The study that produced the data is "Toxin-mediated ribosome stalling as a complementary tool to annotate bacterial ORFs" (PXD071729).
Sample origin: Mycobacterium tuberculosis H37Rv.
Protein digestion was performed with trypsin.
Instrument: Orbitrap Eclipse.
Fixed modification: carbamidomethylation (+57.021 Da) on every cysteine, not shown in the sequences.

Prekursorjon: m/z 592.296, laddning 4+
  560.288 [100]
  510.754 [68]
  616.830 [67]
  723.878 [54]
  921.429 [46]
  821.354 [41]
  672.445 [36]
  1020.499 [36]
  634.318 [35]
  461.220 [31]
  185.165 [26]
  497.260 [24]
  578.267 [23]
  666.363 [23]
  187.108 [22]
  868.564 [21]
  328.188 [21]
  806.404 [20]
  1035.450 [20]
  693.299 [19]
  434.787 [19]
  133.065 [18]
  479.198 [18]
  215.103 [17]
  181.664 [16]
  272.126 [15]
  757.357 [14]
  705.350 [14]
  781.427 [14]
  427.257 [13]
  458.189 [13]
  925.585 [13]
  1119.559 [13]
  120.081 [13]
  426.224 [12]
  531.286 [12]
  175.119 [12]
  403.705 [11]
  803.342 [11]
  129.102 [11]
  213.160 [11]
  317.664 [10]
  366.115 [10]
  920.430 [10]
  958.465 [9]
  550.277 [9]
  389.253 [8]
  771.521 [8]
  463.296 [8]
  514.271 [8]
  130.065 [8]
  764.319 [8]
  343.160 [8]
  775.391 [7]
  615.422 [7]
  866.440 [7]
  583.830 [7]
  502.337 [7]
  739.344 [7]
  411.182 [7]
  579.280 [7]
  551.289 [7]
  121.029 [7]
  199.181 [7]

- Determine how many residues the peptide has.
  The peptide is 22 residues long.

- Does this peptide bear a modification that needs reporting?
  Yes, it bears oxidation on M2 and oxidation on M3.

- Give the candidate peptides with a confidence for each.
  AM[Oxidation]M[Oxidation]LVDAGVDVLVVDTAHAHNR (almost certain)

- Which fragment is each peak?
  175.119,y1+
185.165,internal LV-CO
187.108,internal VD-CO
213.160,internal LV
215.103,internal VD
272.126,internal GVD
317.664,y5++
328.188,internal LVD
343.160,internal VDAG
366.115,b3+
403.705,y7++
426.224,y3+
427.257,internal VDVL
461.220,y8++
479.198,b4+
497.260,y4+
510.754,y9++
514.271,b5-CH4SO+
550.277,a5+
551.289,y10-H2O++
560.288,y10++
578.267,b5+
616.830,y11++
634.318,y5+
666.363,y12++
693.299,b6+
705.350,y6+
723.878,y13++
757.357,b8-CH4SO+
803.342,b8-H2O+
806.404,y7+
821.354,b8+
920.430,b9+
921.429,y8+
1020.499,y9+
1035.450,b10+
1119.559,y10+

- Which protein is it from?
  Inosine-5'-monophosphate dehydrogenase (guaB, P9WKI7), residues 269 to 290.

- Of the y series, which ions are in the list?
  y1, y3, y4, y5, y6, y7, y8, y9, y10, y11, y12 and y13.

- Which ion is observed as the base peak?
  mz=560.288; ion=y10++; description=the last 10 residues (VVDTAHAHNR), charge 2+

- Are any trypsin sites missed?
  Missed sites: 0.